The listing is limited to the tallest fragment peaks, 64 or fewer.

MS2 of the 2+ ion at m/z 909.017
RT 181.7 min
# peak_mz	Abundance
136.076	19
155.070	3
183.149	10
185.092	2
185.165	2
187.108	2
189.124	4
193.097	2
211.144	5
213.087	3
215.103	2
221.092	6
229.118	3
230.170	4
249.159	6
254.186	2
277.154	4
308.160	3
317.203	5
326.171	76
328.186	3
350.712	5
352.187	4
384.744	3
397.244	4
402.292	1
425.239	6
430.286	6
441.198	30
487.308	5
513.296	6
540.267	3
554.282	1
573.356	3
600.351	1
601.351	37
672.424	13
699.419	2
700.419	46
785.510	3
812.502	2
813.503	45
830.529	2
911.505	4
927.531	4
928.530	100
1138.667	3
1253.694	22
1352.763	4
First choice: (tmt)-SLGNVIDPLDVIYGI [high]
Chemical formula: C81[13C]4H138N17[15N]O25
Monoisotopic mass: 1816.0185 Da
Matched intensity: 92%
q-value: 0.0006
From protein: Valine--tRNA ligase (VARS1, P26640)
Protein positions: 866-880
Taxon: Homo sapiens
Neutral mass: 1816.019 Da
Peptide ends: one end was not made by the enzyme
What each peak is:
189.124  y2
352.187  y3
317.203  b1
430.286  b2
487.308  b3
601.351  b4
700.419  b5
813.503  b6
928.530  b7
1138.667  b9
1253.694  b10
1352.763  b11
911.505  b7-NH3
402.292  a2
573.356  a4
672.424  a5
785.510  a6
183.149  int(PL-CO)
185.092  int(DP-CO)
187.108  int(DV-CO)
193.097  int(YG-CO)
211.144  int(PL)
213.087  int(DP)
215.103  int(DV)
221.092  int(YG)
229.118  int(ID)
249.159  int(IY-CO)
277.154  int(IY)
326.171  int(IDP)
328.186  int(VID)
425.239  int(VIDP)
441.198  int(DPLD)
136.076  Y immonium
230.170  cleaved tag

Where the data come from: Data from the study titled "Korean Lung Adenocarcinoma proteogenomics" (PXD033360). Organism(s): Homo sapiens. Sample conditions: material: lung tissue; clinical group: never-smoker lung adenocarcinoma without EGFR or ALK alteration; extract: tryptic peptides, high-pH reversed-phase fraction, global proteome; fraction: 2. Proteins were digested with trypsin. Fragmentation was carried out by HCD, with Q Exactive as the instrument.